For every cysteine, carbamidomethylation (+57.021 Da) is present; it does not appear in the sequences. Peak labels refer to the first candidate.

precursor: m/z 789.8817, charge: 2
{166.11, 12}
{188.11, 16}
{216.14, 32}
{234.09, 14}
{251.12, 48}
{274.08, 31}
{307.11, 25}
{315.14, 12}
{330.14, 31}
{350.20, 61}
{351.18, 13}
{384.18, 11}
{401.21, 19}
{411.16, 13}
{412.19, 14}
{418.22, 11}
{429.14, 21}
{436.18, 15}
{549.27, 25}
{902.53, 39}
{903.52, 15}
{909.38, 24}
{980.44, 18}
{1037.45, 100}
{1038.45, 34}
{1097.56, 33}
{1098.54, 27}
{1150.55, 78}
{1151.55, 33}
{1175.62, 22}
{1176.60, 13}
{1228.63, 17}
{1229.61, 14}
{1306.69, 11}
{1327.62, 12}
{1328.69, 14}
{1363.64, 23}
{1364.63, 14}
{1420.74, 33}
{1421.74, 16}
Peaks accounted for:
m/z 188.11: a2
m/z 216.14: b2
m/z 307.11: y2
m/z 330.14: b4
m/z 401.21: a5
m/z 411.16: b5-H2O
m/z 412.19: b5-NH3
m/z 418.22: y3-H2O
m/z 429.14: b5
m/z 436.18: y3
m/z 549.27: y4
m/z 909.38: y7
m/z 980.44: y8
m/z 1037.45: y9
m/z 1038.45: y9 isotope
m/z 1150.55: y10
m/z 1151.55: y10 isotope
m/z 1306.69: y12
m/z 1363.64: y13
m/z 1364.63: y13 isotope
Putative peptide: NTGGVLGASCILECK [99%]
Modifications: only the fixed ones
Calculated monoisotopic mass: 1577.7542 Da
Precursor mass error: -3.4 ppm
Matched intensity: 55%
Backbone bonds with an ion: 10 of 14
From protein: Titin (TTN, Q8WZ42)
Protein positions: 6735-6749
Taxon: Homo sapiens
Order not fixed by the main ion series: N1-T2, S9-I11, C14-K15

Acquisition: Species of origin: Homo sapiens. Digestion: trypsin. The instrument was Orbitrap Fusion Lumos, and the fragmentation method was HCD. Expect fragment mass errors of up to 0.5 m/z.